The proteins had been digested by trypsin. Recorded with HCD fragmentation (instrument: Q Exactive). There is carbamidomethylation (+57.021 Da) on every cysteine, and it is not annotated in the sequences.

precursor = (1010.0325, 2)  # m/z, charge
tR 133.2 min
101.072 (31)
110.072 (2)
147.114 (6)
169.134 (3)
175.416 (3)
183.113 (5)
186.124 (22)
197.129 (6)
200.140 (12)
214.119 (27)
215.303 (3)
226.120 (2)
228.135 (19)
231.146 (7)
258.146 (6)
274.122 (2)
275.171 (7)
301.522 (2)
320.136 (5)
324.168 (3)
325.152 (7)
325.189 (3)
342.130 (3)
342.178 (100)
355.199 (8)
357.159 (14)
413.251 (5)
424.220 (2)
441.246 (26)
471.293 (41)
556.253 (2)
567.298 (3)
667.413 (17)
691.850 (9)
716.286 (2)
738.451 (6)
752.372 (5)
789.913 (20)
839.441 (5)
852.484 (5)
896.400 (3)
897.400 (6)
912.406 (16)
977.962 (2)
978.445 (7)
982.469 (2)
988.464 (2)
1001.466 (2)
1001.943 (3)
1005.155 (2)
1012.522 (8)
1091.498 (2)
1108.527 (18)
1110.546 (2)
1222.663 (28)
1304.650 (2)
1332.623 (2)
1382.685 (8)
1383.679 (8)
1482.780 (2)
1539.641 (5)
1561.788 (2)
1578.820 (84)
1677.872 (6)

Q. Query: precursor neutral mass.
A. M = (m/z − 1.00728) × 2 = 2018.050 Da.

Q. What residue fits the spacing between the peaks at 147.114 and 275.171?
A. A gap of 128.057 fits glutamine (Q), residue mass 128.059.

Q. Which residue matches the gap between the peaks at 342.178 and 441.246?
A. The difference is 99.068, which corresponds to valine (V), residue mass 99.068.

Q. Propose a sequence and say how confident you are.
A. NVQVPVCPLCNAPVPVQK
Posterior probability: 99%

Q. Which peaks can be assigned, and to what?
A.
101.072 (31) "Imm-Q"
110.072 (2) "?"
147.114 (6) "y_1"
169.134 (3) "internal VP-CO"
175.416 (3) "?"
183.113 (5) "?"
186.124 (22) "a_2"
197.129 (6) "internal VP"
200.140 (12) "internal VQ-CO"
214.119 (27) "b_2"
215.303 (3) "?"
226.120 (2) "?"
228.135 (19) "internal VQ"
231.146 (7) "?"
258.146 (6) "y_2-NH3"
274.122 (2) "internal LC"
275.171 (7) "y_2"
301.522 (2) "?"
320.136 (5) "?"
324.168 (3) "b_3-H2O"
325.152 (7) "b_3-NH3"
325.189 (3) "internal QVP"
342.130 (3) "?"
342.178 (100) "b_3"
355.199 (8) "?"
357.159 (14) "internal PVC"
413.251 (5) "a_4"
424.220 (2) "b_4-NH3"
441.246 (26) "b_4"
471.293 (41) "y_4"
556.253 (2) "internal PLCNA"
567.298 (3) "internal PVCPL"
667.413 (17) "y_6"
691.850 (9) "y_12 2+"
716.286 (2) "?"
738.451 (6) "y_7"
752.372 (5) "?"
789.913 (20) "y_14 2+"
839.441 (5) "y_15 2+"
852.484 (5) "?"
896.400 (3) "?"
897.400 (6) "?"
912.406 (16) "?"
977.962 (2) "?"
978.445 (7) "?"
982.469 (2) "?"
988.464 (2) "?"
1001.466 (2) "?"
1001.943 (3) "?"
1005.155 (2) "?"
1012.522 (8) "y_9"
1091.498 (2) "?"
1108.527 (18) "?"
1110.546 (2) "?"
1222.663 (28) "y_11"
1304.650 (2) "?"
1332.623 (2) "?"
1382.685 (8) "y_12"
1383.679 (8) "y_12 iso1"
1482.780 (2) "?"
1539.641 (5) "?"
1561.788 (2) "y_14-NH3"
1578.820 (84) "y_14"
1677.872 (6) "y_15"

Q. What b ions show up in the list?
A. b2, b3 and b4.